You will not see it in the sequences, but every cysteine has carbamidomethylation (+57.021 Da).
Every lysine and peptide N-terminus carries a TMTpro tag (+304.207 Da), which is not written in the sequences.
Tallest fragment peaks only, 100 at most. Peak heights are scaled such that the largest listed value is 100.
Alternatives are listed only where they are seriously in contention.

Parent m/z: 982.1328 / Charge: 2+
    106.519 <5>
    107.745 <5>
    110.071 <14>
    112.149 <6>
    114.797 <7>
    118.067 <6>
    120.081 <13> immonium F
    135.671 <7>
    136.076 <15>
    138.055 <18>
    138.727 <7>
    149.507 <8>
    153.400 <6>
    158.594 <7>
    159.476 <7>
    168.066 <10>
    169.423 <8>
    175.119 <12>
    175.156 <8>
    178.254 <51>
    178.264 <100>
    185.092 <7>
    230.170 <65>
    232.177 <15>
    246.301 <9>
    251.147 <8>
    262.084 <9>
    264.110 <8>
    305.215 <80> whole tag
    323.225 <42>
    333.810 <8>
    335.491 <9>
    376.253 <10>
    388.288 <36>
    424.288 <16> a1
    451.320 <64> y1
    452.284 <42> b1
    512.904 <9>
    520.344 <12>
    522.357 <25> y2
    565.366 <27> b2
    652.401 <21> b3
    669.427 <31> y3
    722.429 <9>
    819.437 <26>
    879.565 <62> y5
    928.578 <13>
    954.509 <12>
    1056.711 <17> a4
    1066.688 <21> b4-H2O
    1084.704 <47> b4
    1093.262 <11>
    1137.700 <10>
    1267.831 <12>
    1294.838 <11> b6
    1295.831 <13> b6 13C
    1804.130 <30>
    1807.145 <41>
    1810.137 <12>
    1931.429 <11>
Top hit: FLSKPIFAK
Confidence: near certain
Alternatives: none close
Modifications: only the fixed ones
Monoisotopic mass: 1962.2488 Da
Precursor mass error: +1.1 ppm
Matched intensity: 40%
Bonds covered: 7 of 8
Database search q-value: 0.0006
Protein match: Glutathione S-transferase Mu 2 (Gstm2, P15626)
Order taken from the database: P5-I6

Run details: The sample is from Mus musculus. Sample details: material: heart. For digestion, trypsin was used. The instrument in this experiment was Orbitrap Fusion Lumos; ions were fragmented by HCD.